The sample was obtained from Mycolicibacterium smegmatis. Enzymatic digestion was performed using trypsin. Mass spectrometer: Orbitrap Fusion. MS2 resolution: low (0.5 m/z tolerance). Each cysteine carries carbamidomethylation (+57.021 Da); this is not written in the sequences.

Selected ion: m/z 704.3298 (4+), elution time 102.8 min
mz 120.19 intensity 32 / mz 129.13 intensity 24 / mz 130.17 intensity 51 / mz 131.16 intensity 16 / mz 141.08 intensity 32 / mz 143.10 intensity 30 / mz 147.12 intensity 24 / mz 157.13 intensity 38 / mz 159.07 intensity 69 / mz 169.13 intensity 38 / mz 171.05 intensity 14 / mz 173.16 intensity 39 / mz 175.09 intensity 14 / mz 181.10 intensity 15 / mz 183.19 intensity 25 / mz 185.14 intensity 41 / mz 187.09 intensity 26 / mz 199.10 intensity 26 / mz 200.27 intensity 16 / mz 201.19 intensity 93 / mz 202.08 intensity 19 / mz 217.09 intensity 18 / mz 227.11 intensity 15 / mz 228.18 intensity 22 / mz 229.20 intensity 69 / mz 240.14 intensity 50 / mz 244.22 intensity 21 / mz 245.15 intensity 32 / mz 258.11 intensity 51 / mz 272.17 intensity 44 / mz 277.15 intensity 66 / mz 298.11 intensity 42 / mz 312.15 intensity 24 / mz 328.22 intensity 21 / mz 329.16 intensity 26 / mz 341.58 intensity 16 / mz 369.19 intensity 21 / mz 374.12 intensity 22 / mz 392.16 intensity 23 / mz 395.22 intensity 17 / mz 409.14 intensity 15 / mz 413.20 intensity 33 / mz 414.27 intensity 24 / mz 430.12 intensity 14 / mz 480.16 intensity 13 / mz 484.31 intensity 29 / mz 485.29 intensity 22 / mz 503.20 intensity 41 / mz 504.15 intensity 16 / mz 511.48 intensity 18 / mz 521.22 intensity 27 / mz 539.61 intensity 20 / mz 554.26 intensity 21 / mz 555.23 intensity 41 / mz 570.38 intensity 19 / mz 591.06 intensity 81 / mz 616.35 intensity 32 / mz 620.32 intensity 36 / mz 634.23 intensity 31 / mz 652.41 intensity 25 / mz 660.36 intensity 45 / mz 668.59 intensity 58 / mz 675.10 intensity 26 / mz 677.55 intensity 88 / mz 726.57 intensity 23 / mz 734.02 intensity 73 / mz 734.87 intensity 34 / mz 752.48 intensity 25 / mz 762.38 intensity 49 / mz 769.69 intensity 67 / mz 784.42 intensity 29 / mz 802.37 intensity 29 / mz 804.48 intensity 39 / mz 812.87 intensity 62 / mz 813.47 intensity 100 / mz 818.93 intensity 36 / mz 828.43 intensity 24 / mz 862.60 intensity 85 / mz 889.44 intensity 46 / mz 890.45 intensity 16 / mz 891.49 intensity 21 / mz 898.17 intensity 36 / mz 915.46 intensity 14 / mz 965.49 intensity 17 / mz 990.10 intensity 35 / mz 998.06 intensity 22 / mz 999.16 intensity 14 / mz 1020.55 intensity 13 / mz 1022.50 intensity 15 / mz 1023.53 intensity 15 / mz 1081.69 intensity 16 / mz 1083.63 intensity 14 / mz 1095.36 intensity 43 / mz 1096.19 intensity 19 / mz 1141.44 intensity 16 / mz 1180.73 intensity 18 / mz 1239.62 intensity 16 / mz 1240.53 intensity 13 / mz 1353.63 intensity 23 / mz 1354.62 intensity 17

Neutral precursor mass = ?
Neutral mass = 4 × (m/z − 1.00728) = 2813.290 Da.

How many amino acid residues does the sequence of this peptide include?
Residue count: 25.

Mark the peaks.
147.12 y(1) +K; 413.20 y(3) +HE; 484.31 y(4) +A; 555.23 y(5) +A; 668.59 y(6) +L; 828.43 y(7) +C; 965.49 y(8) +H; 1022.50 y(9) +G; 1239.62 y(11) +GC; 620.32 y(11)^2; 1353.63 y(12) +N; 677.55 y(12)^2; 734.02 y(13)^2 +I; 769.69 y(14)^2 +A; 812.87 y(15)^2 +S; 862.60 y(16)^2 +V; 898.17 y(17)^2 +A; 998.06 y(19)^2 +SL; 245.15 b(2) +ED; 392.16 b(3) +F; 521.22 b(4) +E; 634.23 b(5) +L; 1020.55 b(8) +WSL; 675.10 b(12)^2; 129.13 y(1)-H2O; 395.22 y(3)-H2O; 227.11 b(2)-H2O; 374.12 b(3)-H2O; 503.20 b(4)-H2O; 802.37 b(6)-H2O; 217.09 a(2); 120.19 imm F; 159.07 imm W; 504.15 b(4)-H2O+i; 1240.53 y(11)+i; 1354.62 y(12)+i

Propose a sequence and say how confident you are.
{"EDFELWSLAVSAINGCGHCLAAHEK": "99%"}

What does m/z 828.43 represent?
m/z 828.43 is labelled y(7), which refers to the last 7 residues (CLAAHEK), charge 1+.

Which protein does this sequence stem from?
Alkyl hydroperoxide reductase AhpD (ahpD, Q50441), residues 115 to 139.